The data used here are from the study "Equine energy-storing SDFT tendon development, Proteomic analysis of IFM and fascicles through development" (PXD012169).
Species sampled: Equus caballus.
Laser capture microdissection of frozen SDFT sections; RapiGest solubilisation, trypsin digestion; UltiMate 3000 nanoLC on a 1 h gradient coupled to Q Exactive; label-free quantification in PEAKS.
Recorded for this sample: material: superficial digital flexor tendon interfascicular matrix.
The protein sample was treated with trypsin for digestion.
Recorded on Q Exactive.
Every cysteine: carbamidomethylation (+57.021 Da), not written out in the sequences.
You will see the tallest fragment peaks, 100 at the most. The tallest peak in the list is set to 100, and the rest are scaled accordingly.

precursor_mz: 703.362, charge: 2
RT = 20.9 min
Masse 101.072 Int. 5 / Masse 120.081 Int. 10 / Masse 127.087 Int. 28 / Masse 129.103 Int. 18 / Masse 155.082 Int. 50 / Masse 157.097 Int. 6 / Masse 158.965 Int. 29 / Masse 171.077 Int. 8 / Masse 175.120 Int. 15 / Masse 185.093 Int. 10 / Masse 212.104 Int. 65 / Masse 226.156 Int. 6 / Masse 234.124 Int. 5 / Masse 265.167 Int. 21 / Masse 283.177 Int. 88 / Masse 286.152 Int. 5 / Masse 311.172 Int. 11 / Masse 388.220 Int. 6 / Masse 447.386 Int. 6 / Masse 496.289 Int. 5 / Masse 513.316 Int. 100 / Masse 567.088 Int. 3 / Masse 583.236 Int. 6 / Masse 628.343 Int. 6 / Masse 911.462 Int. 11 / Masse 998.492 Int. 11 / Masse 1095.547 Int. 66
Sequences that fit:
- GPGVPSGPEDPLQR - 0.99
Mods: none | Intensity explained: 84% | Cleavages seen: 8 of 13 | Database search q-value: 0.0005 | Species: Equus caballus | Precursor neutral mass: 1404.709 Da | Residues whose order the peaks leave open: G1-P2, G7-E9, P11-Q13
What each peak is:
* 101.072 = immonium Q
* 127.087 = a2
* 129.103 = int. GV-CO
* 155.082 = b2
* 157.097 = int. GV
* 175.120 = y1
* 185.093 = int. PS
* 212.104 = b3
* 283.177 = a4
* 286.152 = y2-NH3
* 311.172 = b4
* 496.289 = y4-NH3
* 513.316 = y4
* 583.236 = int. PSGPED
* 628.343 = y5
* 911.462 = y8
* 998.492 = y9
* 1095.547 = y10